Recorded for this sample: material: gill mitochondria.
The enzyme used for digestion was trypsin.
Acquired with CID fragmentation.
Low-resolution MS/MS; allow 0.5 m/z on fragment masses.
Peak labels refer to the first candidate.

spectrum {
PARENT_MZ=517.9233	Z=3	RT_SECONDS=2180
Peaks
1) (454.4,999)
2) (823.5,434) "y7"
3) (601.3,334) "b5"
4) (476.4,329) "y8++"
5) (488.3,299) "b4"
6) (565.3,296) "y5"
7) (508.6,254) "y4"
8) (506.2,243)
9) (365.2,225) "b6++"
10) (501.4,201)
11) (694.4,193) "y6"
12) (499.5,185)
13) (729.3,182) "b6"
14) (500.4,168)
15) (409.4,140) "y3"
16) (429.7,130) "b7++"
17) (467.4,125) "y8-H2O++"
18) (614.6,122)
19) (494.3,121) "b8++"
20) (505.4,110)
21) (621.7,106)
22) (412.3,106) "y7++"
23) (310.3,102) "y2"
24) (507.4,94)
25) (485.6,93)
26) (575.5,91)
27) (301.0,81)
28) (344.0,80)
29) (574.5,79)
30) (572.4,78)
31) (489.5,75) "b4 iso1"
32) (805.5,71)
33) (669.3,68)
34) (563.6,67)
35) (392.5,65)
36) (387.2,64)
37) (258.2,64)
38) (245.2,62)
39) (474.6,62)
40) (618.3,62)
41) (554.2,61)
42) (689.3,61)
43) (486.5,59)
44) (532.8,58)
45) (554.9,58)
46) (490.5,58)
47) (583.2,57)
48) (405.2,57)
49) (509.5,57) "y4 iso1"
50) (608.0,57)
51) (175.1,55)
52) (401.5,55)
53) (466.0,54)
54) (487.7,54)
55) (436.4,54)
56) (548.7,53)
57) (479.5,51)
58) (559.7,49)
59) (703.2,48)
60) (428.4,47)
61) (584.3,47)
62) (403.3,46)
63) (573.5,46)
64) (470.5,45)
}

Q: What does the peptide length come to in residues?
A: Its length is 13 residues.

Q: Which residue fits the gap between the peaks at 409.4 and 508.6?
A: A gap of 99.2 fits valine (V), residue mass 99.1.

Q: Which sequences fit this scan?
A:
1) TEEQLQEEGVVYK [0.99]

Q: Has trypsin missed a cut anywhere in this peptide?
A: No site was missed.

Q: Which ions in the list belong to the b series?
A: b4, b5, b6, b7 and b8.